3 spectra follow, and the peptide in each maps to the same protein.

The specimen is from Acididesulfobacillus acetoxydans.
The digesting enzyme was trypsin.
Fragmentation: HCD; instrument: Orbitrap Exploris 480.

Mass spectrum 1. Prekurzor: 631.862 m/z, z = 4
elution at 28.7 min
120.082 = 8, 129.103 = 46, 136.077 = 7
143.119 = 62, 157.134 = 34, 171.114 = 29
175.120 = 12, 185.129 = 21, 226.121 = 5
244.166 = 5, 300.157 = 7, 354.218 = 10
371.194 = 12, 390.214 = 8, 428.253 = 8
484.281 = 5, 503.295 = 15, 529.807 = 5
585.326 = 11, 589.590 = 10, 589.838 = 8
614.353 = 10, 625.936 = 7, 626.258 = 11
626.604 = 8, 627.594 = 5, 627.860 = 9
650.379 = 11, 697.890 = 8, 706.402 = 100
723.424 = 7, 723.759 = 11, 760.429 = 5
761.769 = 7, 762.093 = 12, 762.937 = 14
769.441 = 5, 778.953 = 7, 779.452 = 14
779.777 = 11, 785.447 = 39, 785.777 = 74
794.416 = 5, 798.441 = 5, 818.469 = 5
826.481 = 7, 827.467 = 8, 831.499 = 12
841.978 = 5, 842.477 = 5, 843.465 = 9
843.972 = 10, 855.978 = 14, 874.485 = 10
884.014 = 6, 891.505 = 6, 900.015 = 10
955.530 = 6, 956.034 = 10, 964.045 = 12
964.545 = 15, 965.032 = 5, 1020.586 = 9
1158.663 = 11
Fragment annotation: 175.120 (y1 +R), 390.214 (y3 +SQ), 503.295 (y4 +I), 760.429 (y6 +KE), 874.485 (y7 +N), 529.807 (y9 2+ +AL), 650.379 (y11 2+ +IQ), 778.953 (y13 2+ +EK), 843.465 (y14 2+ +E), 900.015 (y15 2+ +L), 964.045 (y16 2+ +Q), 1020.586 (y17 2+ +I), 723.424 (y18 3+ +K), 761.769 (y19 3+ +D), 785.447 (y20 3+ +A), 818.469 (y21 3+ +V), 171.114 (b2 +AV), 769.441 (b14 2+), 585.326 (y10-NH3 2+), 891.505 (y15-NH3 2+), 955.530 (y16-NH3 2+), 143.119 (a2), 428.253 (internal ADKI), 723.759 (y18 3+ isotope), 785.777 (y20 3+ isotope), 843.972 (y14 2+ isotope), 956.034 (y16-NH3 2+ isotope), 964.545 (y16 2+ isotope)
Call: AVADKIQLEEKIQALNKEISQR
Probability correct: 99%
Alternatives: none
Another precursor seems to contribute: ALADLPGVNNVEVSLAGKK, 3+, precursor 632.36. Ions: 185.129 (b2), 371.194 (b4), 484.281 (b5), 831.499 (y8), 1158.663 (y11)

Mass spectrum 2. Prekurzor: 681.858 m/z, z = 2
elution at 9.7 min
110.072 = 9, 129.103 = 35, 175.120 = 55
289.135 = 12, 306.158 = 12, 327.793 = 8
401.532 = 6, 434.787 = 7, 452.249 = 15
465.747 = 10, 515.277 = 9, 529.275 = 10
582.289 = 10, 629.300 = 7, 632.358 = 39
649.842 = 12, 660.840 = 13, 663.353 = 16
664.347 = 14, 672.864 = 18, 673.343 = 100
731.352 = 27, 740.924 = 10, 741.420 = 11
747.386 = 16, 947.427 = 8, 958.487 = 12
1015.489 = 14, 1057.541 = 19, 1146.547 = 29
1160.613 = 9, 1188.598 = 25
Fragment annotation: 175.120 (y1 +R), 306.158 (y2 +M), 632.358 (y5 +NLV), 747.386 (y6 +D), 452.249 (y7 2+ +R), 582.289 (y9 2+ +ME), 731.352 (b6), 958.487 (b8 +NL), 1057.541 (b9 +V), 529.275 (b9 2+), 1188.598 (b10 +M), 289.135 (y2-NH3), 1015.489 (y8-NH3), 1146.547 (y9-NH3), 673.343 (precursor-NH3 2+)
Call: AKMERDNLVMR
Probability correct: 99%
Alternatives: none

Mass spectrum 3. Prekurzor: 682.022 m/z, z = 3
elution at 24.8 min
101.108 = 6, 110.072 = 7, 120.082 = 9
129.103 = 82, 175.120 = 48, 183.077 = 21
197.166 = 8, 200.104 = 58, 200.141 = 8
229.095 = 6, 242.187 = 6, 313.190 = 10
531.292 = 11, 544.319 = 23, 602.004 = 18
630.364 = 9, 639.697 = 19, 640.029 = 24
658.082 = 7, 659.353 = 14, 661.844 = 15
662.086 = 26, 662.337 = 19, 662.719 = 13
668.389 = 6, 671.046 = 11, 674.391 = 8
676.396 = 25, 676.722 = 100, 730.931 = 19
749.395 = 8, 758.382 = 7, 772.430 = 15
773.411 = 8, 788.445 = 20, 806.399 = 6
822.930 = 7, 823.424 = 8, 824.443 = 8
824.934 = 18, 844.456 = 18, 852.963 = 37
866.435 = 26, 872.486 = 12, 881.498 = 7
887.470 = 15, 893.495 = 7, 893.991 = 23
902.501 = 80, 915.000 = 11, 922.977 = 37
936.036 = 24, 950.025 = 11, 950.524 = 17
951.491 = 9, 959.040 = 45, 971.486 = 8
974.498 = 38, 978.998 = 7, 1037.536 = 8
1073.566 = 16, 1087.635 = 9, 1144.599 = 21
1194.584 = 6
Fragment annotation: 175.120 (y1 +R), 531.292 (y4 +ENL), 659.353 (y5 +Q), 772.430 (y6 +L), 887.470 (y7 +D), 974.498 (y8 +S), 1073.566 (y9 +V), 1144.599 (y10 +A), 866.435 (y15 2+), 922.977 (y16 2+ +L), 200.104 (b2 +AQ), 313.190 (b3 +L), 971.486 (b9), 183.077 (b2-NH3), 101.108 (imm K)
Call: AQLSDQEKAVSDLQENLR
Probability correct: 99%
Alternatives: none

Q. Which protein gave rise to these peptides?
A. PspA/IM30 family (DEACI_2451, A0A8S0WGD1).

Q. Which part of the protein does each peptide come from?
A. AVADKIQLEEKIQALNKEISQR (64-85), AQLSDQEKAVSDLQENLR (120-137), AKMERDNLVMR (146-156).

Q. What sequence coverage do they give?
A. covered=51; length=239 residues; coverage=21%